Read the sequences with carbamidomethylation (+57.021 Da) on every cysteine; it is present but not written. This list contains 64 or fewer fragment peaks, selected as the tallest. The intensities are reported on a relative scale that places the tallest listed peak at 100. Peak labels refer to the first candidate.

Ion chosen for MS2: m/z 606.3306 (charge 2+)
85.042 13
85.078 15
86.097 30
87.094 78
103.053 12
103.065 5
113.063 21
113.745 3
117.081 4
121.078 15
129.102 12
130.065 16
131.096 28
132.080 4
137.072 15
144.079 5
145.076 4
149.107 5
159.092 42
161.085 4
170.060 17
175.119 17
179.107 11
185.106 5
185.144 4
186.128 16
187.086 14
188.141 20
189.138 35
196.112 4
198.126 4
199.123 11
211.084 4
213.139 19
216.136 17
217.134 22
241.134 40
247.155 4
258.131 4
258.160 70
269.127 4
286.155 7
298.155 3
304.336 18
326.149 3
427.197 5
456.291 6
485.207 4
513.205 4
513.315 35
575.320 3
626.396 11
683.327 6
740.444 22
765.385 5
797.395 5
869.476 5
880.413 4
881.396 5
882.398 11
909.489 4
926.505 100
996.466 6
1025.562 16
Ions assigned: y1 +R (175.12); y4 +PAL (456.29); y5 +G (513.32); y6 +L (626.40); y7 +N (740.44); y8 +E (869.48); y9 +G (926.51); y10 +V (1025.56); b2 +WV (286.16); y9-NH3 (909.49); a2 (258.16); L/I immonium (86.10); W immonium (159.09)
What it could be:
  WVGENLGPALR: 99%
Calculated monoisotopic mass: 1210.6459 Da
Precursor error: +0.7 ppm
From protein: Glucosylceramidase (1281524, Q7PXX9)
Position in protein: 300-310
Residues the ladder does not order: P8-L10

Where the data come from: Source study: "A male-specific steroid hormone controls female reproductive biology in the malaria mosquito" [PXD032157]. Taxonomy: Anopheles gambiae str. PEST. Atria dissected in ammonium bicarbonate, split into supernatant and pellet; RapiGest, DTT/iodoacetamide, trypsin digestion, MCX SPE; 180-min nanoLC-MS/MS DDA on C12 column, Q Exactive HF; two analytical replicates; NSAF quantification. Digestion: trypsin. Mass spectrometer Q Exactive HF, fragmentation HCD.